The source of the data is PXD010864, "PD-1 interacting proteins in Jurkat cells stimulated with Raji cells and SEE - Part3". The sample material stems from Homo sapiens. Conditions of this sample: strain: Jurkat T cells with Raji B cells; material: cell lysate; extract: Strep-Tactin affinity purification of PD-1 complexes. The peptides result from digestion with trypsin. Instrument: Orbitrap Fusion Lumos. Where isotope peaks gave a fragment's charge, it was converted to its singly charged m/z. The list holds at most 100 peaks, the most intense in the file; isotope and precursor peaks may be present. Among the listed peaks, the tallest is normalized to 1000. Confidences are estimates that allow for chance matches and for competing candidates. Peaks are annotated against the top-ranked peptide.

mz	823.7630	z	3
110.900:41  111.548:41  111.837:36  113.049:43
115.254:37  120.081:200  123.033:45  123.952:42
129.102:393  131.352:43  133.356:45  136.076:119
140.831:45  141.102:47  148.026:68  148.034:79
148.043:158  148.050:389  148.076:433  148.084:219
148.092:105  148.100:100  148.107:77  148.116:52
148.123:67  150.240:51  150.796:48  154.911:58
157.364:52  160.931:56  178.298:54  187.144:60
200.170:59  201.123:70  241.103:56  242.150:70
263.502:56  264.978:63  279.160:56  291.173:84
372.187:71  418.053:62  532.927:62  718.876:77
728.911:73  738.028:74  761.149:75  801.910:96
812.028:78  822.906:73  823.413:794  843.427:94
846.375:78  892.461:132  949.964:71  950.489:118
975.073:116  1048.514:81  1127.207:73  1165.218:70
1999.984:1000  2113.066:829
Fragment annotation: 892.461 y15^2+ | 949.964 y16^2+ +D | 1999.984 y17 +T | 2113.066 y18 +I | 1048.514 y18-NH3^2+ | 201.123 a2 | 120.081 imm(F) | 136.076 imm(Y)
Match: DLKITDVIIGFQAC[+57.0215]C[+57.0215]RGYLAR 60%
Precursor neutral mass: 2468.267 Da